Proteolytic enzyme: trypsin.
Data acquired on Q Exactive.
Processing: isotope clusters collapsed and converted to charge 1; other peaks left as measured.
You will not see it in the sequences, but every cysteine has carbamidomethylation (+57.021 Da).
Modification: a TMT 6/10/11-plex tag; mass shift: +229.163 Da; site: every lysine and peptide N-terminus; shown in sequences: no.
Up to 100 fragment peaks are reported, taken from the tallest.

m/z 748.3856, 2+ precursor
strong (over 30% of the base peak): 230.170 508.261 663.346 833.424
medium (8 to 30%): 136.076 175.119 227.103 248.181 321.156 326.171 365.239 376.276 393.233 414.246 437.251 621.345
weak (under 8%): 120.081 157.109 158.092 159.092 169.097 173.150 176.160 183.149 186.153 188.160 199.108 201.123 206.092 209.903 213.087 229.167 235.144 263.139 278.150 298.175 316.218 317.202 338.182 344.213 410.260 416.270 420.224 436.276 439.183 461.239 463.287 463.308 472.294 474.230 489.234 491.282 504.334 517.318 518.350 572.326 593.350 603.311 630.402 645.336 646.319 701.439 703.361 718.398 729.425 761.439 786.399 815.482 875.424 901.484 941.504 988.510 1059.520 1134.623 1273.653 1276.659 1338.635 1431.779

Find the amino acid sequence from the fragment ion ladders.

A neutral mass of 1494.757 Da follows from the precursor at m/z 748.3856 with charge 2+.

Reading from the C-terminal end, the y series starts at water plus a proton (19.018):
y1 175.119: +156.101 = R
y2 338.182: +163.063 = Y
y3 437.251: +99.069 = V
y5 663.346: +226.095 = a mass that would fit E + P
y7 875.424: +212.078 = a mass that would fit D + P
y8 988.510: +113.086 = L/I
Difference between MH+ and the last y ion: 507.25 = a mass that would fit D + Y, or F + M, or M + M(+15.99), after taking off the terminal +229.16

b series read N-terminus first; origin at a proton (1.007):
b1 393.233: +392.226 = Y with the terminal +229.16
b2 508.261: +115.028 = D
b3 621.345: +113.084 = L/I
b4 718.398: +97.053 = P
b5 833.424: +115.026 = D
b7 1059.520: +226.096 = a mass that would fit E + P
Last b ion to MH+ minus water: 418.23 = a stretch of undetermined residues

Combined: YDLPD[226.096]VYR. These steps give only the mass of each gap. L stands for leucine or isoleucine, which have the same mass.

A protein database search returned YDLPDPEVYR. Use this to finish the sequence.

226.096 = PE (calculated 226.095)
The peptide's calculated mass is 1494.756 Da.

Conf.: 0.99
Explained peaks:
  136.08 imm. Y
  157.11 y1-18
  158.09 y1-17
  175.12 y1
  199.11 internal PE-28
  213.09 internal PD
  227.10 internal PE
  230.17 tag ion
  235.14 internal VY-28
  263.14 internal VY
  321.16 y2-17
  326.17 internal DLP
  338.18 y2
  365.24 a1
  393.23 b1
  420.22 y3-17
  437.25 y3
  439.18 internal PDPE
  489.23 internal PEVY
  508.26 b2
  593.35 a3
  621.35 b3
  645.34 y5-18
  646.32 y5-17
  663.35 y5
  718.40 b4
  833.42 b5
  875.42 y7
  988.51 y8
  1059.52 b7